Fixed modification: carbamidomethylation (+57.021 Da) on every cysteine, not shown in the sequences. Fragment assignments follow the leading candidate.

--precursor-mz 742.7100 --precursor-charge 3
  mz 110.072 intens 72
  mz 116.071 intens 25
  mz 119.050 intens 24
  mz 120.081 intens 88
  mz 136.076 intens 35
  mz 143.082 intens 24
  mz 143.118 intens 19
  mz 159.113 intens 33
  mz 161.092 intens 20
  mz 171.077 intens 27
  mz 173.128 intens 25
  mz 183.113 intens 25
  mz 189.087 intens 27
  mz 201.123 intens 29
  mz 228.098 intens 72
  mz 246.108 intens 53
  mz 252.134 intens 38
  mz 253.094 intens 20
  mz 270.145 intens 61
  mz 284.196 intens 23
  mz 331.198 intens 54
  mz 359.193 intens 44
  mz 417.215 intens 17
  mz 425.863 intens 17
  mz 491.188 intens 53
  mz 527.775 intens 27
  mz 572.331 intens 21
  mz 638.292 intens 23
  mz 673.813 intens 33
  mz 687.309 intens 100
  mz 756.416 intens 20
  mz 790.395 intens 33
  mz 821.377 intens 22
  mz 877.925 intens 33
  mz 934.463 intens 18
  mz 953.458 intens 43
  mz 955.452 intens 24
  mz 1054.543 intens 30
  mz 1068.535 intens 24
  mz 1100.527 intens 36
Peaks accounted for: 491.188 -> y4; 687.309 -> y6; 821.377 -> y16^2; 877.925 -> y17^2; 934.463 -> y18^2; 189.087 -> b2; 246.108 -> b3; 359.193 -> b4; 171.077 -> b2-H2O; 228.098 -> b3-H2O; 161.092 -> a2; 331.198 -> a4; 253.094 -> internal-HD; 284.196 -> internal-GLI; 110.072 -> immonium H; 136.076 -> immonium Y
Proposed peptide: STGLILDSGATHTTAIPVHDGY
How sure: 0.90
Chemical formula: C97H152N26O34
Precursor error: +5.3 ppm
Matched intensity: 48%
Cleavages seen: 7 of 21
From protein: Actin-like protein 6A (ACTL6A, O96019)
Residues: 165-186
Organism: Homo sapiens
Measured neutral mass: 2225.108 Da
Order not shown by the fragments: S1-T2, D7-I16, P17-V18, H19-Y22

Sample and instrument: The sample under study is from Homo sapiens. The sample: material: formalin-fixed paraffin-embedded tumor tissue; clinical group: diffuse large B-cell lymphoma; mixed: patient tumor and super-SILAC cell line standard; extract: tryptic peptides, strong anion exchange fractionation. Fragment ions were generated by HCD.